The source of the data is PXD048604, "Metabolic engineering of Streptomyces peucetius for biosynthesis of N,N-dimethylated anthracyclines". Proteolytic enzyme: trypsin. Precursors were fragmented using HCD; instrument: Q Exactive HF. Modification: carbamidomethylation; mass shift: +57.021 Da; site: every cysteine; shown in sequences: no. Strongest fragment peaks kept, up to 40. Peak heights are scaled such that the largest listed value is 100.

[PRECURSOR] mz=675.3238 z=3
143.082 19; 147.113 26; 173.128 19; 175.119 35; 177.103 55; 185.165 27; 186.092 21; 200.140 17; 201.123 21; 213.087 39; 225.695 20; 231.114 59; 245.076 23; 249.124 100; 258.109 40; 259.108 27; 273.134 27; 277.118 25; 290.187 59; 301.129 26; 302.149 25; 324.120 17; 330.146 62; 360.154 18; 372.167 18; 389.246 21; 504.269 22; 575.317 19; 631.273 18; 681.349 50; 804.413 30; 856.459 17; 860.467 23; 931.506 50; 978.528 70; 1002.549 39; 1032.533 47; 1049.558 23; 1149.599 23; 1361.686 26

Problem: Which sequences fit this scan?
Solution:
- EFAADEPDFAAEVKDLEK, secure

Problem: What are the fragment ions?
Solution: 147.113: y1; 249.124: a2; 258.109: internal-AAD; 259.108: b2-H2O; 277.118: b2; 330.146: b3-H2O; 360.154: internal-PDF; 389.246: y3; 504.269: y4; 575.317: y10++; 631.273: internal-PDFAAE; 681.349: y12++; 860.467: y7; 931.506: y8; 1002.549: y9; 1149.599: y10; 1361.686: y12

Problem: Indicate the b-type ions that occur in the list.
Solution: b2.

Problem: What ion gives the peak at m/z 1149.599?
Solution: The peak at m/z 1149.599 is y10: the last 10 residues (FAAEVKDLEK), charge 1+.

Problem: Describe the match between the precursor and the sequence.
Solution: Calculated m/z 675.3213 implies an error of +3.6 ppm.

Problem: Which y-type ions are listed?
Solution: y1, y3, y4, y7, y8, y9, y10 and y12.